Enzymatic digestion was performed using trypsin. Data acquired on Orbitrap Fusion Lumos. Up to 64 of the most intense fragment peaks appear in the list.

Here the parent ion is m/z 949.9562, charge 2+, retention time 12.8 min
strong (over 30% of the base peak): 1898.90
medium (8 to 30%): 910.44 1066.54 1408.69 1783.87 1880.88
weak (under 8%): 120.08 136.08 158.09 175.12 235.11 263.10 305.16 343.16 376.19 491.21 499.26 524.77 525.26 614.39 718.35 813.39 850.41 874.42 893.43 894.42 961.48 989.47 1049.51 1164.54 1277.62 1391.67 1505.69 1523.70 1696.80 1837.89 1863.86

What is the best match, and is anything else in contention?
DFIDNLDRPPGSSYFR (99%)

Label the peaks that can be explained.
120.08 (Imm-F) | 136.08 (Imm-Y) | 158.09 (y1-NH3) | 175.12 (y1) | 235.11 (a2) | 263.10 (b2) | 305.16 (y2-NH3) | 343.16 (IDN internal) | 376.19 (b3) | 491.21 (b4) | 499.26 (NLDR internal) | 524.77 (y9-H2O^2) | 525.26 (y9-NH3^2) | 718.35 (b6) | 813.39 (y7) | 910.44 (y8) | 989.47 (b8) | 1049.51 (y9-NH3) | 1066.54 (y9) | 1164.54 (y10-NH3) | 1277.62 (y11-NH3) | 1391.67 (y12-NH3) | 1408.69 (y12) | 1783.87 (y15) | 1898.90 (precursor)